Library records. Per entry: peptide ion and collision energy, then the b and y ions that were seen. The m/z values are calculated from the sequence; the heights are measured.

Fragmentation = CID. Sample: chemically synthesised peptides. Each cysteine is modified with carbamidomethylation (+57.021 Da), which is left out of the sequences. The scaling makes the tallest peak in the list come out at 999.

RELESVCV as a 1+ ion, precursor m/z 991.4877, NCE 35
278.12 -- 3 = y2
286.15 -- 60 = b2
377.19 -- 44 = y3
399.24 -- 184 = b3
464.22 -- 38 = y4
528.28 -- 999 = b4
593.26 -- 4 = y5
615.31 -- 245 = b5
706.34 -- 25 = y6
714.38 -- 416 = b6
874.41 -- 486 = b7

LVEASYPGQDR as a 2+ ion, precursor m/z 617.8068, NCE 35
175.12 -- 1 = y1
213.16 -- 72 = b2
286.64 -- 4 = y5^2
290.15 -- 18 = y2
342.20 -- 55 = b3
368.17 -- 6 = y6^2
413.24 -- 73 = b4
418.20 -- 9 = y3
447.21 -- 2 = y8^2
475.23 -- 33 = y4
500.27 -- 103 = b5
511.73 -- 181 = y9^2
561.26 -- 12 = y10^2
572.28 -- 999 = y5
663.33 -- 312 = b6
735.34 -- 276 = y6
760.39 -- 12 = b7
817.41 -- 6 = b8
822.37 -- 272 = y7
893.41 -- 158 = y8
945.47 -- 11 = b9
1022.45 -- 240 = y9
1060.49 -- 11 = b10
1121.52 -- 2 = y10

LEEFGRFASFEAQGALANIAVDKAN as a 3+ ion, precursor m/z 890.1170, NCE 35
273.65 -- 4 = y5^2
309.17 -- 4 = y6^2
332.19 -- 32 = y3
372.18 -- 9 = b3
440.22 -- 11 = b7^2
447.22 -- 149 = y4
458.25 -- 20 = y9^2
519.24 -- 21 = b4
519.26 -- 21 = b9^2
546.29 -- 161 = y5
550.31 -- 17 = y11^2
576.27 -- 20 = b5
578.82 -- 20 = y12^2
592.79 -- 17 = b10^2
617.33 -- 273 = y6
642.85 -- 27 = y13^2
657.31 -- 50 = b11^2
678.37 -- 38 = y14^2
692.83 -- 67 = b12^2
730.41 -- 207 = y7
732.37 -- 36 = b6
742.89 -- 30 = y15^2
756.86 -- 209 = b13^2
785.37 -- 99 = b14^2
820.89 -- 296 = b15^2
844.45 -- 222 = y8
877.43 -- 187 = b16^2
879.44 -- 38 = b7
895.46 -- 16 = y18^2
915.49 -- 202 = y9
950.47 -- 77 = b8
969.97 -- 397 = b18^2
1026.51 -- 321 = b19^2
1028.57 -- 145 = y10
1037.51 -- 45 = b9
1047.04 -- 17 = y20^2
1062.03 -- 478 = b20^2
1075.55 -- 37 = y21^2
1099.61 -- 50 = y11
1111.57 -- 574 = b21^2
1149.09 -- 16 = y22^2
1156.63 -- 106 = y12
1169.08 -- 382 = b22^2
1184.57 -- 47 = b10
1213.61 -- 81 = y23^2
1233.13 -- 463 = b23^2
1268.65 -- 999 = b24^2
1284.69 -- 38 = y13
1313.62 -- 38 = b11
1355.73 -- 17 = y14
1384.65 -- 26 = b12
1484.77 -- 13 = y15
1512.71 -- 28 = b13
1569.73 -- 3 = b14
1640.77 -- 7 = b15
1718.87 -- 1 = y17
1753.85 -- 10 = b16
1824.89 -- 3 = b17

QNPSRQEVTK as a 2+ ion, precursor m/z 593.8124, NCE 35
243.11 -- 272 = b2
248.16 -- 85 = y2
292.15 -- 268 = b5^2
340.16 -- 199 = b3
347.23 -- 82 = y3
356.18 -- 432 = b6^2
420.70 -- 125 = b7^2
424.24 -- 177 = y7^2
427.19 -- 313 = b4
470.24 -- 382 = b8^2
476.27 -- 309 = y4
520.76 -- 999 = b9^2
604.33 -- 258 = y5
711.35 -- 171 = b6
760.43 -- 577 = y6
840.40 -- 141 = b7
847.46 -- 171 = y7
939.46 -- 25 = b8
944.52 -- 321 = y8
1040.51 -- 938 = b9
1058.56 -- 470 = y9

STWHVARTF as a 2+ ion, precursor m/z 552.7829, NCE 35
166.09 -- 130 = y1
189.09 -- 18 = b2
247.64 -- 2 = y4^2
267.13 -- 64 = y2
297.17 -- 23 = y5^2
306.15 -- 6 = b5^2
365.70 -- 641 = y6^2
375.17 -- 19 = b3
419.72 -- 223 = b7^2
423.24 -- 290 = y3
458.74 -- 809 = y7^2
470.24 -- 762 = b8^2
494.27 -- 999 = y4
509.27 -- 157 = y8^2
512.23 -- 407 = b4
593.34 -- 925 = y5
611.29 -- 392 = b5
682.33 -- 215 = b6
730.40 -- 599 = y6
838.43 -- 103 = b7
916.48 -- 88 = y7
939.48 -- 217 = b8
1017.53 -- 3 = y8

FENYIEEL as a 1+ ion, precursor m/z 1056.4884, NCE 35
390.19 -- 49 = y3
391.16 -- 257 = b3
503.27 -- 164 = y4
554.22 -- 291 = b4
666.33 -- 149 = y5
667.31 -- 666 = b5
780.38 -- 119 = y6
796.35 -- 578 = b6
909.42 -- 46 = y7
925.39 -- 999 = b7